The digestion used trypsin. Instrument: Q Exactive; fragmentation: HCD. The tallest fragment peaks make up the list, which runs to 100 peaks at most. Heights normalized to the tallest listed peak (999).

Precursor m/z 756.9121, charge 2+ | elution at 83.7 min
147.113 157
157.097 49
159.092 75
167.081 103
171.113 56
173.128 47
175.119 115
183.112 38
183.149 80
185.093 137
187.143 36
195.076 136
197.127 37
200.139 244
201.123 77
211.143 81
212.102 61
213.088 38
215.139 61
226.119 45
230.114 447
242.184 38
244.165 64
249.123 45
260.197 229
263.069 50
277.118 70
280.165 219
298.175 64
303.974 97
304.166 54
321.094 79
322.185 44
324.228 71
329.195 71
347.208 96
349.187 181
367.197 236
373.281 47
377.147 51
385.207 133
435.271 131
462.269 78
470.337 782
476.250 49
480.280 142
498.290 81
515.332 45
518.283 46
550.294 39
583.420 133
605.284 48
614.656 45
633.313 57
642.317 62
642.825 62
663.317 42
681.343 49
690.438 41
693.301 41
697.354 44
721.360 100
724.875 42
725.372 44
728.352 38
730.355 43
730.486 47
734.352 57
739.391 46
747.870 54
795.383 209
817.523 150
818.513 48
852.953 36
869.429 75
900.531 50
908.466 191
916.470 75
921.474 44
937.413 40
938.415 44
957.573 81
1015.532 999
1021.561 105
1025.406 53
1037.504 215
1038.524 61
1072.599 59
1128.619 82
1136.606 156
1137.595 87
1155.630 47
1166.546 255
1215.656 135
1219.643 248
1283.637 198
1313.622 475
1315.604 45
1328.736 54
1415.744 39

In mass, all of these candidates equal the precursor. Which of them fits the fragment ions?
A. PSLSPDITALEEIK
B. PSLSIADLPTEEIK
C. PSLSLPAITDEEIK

C fits best. The counts of b and y ions that match are 10 for A, 12 for B and 14 for C.

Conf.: 0.99
Fragment assignments:
ion	m/z
y1	147.113
a2	157.097
b2-H2O	167.081
b2	185.093
y2-H2O	242.184
y2	260.197
b3-H2O	280.165
b3	298.175
b4-H2O	367.197
b4	385.207
b5-H2O	480.280
b5	498.290
y4	518.283
y5	633.313
y6	734.352
y9	1015.532
y10	1128.619
y11	1215.656
y12	1328.736
y13	1415.744